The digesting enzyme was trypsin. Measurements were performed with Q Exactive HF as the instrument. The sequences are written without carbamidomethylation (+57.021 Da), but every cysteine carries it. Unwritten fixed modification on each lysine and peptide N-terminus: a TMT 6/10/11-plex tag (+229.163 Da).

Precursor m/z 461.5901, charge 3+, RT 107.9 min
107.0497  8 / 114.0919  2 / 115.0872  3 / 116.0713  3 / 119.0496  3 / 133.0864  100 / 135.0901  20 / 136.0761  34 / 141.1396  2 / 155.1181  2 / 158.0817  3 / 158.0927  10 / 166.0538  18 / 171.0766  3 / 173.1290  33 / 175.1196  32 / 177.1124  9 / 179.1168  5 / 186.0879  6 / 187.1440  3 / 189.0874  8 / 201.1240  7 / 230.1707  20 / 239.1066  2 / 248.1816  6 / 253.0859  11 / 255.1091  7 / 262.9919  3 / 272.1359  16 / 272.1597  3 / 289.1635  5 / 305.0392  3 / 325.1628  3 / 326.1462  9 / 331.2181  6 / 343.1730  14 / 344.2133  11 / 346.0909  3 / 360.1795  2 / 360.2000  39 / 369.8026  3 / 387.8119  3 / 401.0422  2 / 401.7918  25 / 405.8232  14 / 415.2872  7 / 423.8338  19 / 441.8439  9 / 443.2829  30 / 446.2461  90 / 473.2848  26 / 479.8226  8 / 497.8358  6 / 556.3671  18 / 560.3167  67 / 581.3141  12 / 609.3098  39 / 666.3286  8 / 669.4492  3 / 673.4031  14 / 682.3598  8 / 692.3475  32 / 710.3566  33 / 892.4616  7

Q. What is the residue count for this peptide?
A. It contains 10 residues.

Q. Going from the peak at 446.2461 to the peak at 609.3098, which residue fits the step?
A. Observed 163.0637, residue mass 163.0633, matched to tyrosine (Y).

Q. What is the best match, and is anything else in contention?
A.
#1 TDYTLSIANR [0.99]

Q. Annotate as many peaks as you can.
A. 136.0761 [Y immonium]; 158.0927 [y1-NH3]; 173.1290 [internal-LS-CO]; 175.1196 [y1]; 186.0879 [internal-AN]; 201.1240 [internal-LS]; 230.1707 [intact tag]; 272.1359 [y2-NH3]; 272.1597 [internal-SIA]; 289.1635 [y2]; 331.2181 [b1]; 343.1730 [y3-NH3]; 360.2000 [y3]; 446.2461 [b2]; 473.2848 [y4]; 560.3167 [y5]; 581.3141 [a3]; 609.3098 [b3]; 673.4031 [y6]; 682.3598 [a4]; 692.3475 [b4-H2O]; 710.3566 [b4]; 892.4616 [b6-H2O]

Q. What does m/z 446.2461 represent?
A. Ion: b2. m/z: 446.2461. Corresponds to the first 2 residues (TD), charge 1+.

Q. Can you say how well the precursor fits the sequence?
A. The theoretical m/z is 461.5874, which gives an error of +5.8 ppm.

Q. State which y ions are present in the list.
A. y1, y2, y3, y4, y5 and y6.

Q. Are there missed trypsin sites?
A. The peptide contains none.